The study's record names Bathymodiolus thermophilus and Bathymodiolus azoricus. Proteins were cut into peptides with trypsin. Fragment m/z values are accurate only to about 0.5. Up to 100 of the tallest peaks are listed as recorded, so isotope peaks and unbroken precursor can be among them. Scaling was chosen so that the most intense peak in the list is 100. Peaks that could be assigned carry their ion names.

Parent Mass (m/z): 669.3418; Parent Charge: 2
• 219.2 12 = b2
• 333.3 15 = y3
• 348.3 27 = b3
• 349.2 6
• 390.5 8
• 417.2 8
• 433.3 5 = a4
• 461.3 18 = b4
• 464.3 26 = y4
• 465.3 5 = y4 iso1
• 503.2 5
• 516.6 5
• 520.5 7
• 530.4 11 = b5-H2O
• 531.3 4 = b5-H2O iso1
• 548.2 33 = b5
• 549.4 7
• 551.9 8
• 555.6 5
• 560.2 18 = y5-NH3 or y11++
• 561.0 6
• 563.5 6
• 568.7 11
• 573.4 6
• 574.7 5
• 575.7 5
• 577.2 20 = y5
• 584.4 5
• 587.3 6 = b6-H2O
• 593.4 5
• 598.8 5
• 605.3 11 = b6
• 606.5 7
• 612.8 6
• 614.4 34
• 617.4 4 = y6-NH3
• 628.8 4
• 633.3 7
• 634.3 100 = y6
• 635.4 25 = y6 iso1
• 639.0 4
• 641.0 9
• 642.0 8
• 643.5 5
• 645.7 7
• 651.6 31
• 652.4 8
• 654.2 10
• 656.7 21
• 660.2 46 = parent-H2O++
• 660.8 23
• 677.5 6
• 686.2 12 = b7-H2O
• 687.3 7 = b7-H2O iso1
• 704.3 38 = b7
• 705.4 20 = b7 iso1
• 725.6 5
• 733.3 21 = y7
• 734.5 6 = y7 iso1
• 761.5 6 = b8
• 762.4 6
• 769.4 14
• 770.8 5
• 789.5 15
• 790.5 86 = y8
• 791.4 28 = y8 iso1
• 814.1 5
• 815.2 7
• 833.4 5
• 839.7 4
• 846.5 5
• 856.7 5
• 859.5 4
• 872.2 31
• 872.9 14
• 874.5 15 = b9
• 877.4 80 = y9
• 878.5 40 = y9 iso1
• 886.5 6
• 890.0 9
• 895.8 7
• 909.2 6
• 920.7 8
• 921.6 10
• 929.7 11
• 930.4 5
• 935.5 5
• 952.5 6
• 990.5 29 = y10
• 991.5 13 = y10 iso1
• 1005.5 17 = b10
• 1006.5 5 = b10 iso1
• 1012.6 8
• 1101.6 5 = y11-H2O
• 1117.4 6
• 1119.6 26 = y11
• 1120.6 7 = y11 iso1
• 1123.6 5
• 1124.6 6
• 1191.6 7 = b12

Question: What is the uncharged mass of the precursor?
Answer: The expression (m/z − 1.00728) × 2 evaluates to 1336.669 Da.

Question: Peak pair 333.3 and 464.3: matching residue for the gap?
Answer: With a residue mass of 131.0, methionine (M) matches the gap of 131.0.

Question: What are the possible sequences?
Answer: AFELSGVGLMGEK
Confidence in the match: 0.99

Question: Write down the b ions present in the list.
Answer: b2, b3, b4, b5, b6, b7, b8, b9, b10 and b12.